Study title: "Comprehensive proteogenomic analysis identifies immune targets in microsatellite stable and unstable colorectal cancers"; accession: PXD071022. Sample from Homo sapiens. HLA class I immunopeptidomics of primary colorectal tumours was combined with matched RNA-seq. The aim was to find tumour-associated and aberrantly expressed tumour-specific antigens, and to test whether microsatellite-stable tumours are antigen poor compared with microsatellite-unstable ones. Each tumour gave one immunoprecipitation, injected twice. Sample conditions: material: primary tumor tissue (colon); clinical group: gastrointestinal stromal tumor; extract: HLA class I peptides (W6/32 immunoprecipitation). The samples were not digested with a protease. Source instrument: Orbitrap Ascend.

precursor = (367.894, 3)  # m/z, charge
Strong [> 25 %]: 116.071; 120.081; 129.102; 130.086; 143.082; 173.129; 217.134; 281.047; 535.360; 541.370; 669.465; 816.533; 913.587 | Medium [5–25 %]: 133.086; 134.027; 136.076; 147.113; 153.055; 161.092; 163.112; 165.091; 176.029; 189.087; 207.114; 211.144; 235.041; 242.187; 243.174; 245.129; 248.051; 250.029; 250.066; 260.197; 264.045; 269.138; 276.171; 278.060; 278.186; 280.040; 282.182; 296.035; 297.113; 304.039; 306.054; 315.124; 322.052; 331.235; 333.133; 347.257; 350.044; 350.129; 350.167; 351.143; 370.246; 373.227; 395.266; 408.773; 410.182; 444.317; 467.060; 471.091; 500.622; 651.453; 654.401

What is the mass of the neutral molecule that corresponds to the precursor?
Computed: 1100.660 Da. Method: (m/z − 1.00728) × 3.

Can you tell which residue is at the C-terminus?
K, lysine.

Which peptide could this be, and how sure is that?
STPFKPLALK 0.99

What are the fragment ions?
120.081: immonium F, 129.102: y(1)-18, 130.086: y(1)-17, 147.113: y(1), 161.092: a(2), 189.087: b(2), 242.187: y(2)-18, 260.197: y(2), 282.182: int. PLA, 331.235: y(3), 395.266: int. PLAL, 408.773: y(7)^2, 444.317: y(4), 541.370: y(5), 654.401: int. PFKPLA, 669.465: y(6), 816.533: y(7), 913.587: y(8)

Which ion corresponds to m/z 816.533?
m/z 816.533 is assigned as y(7), that is, the last 7 residues (FKPLALK), charge 1+.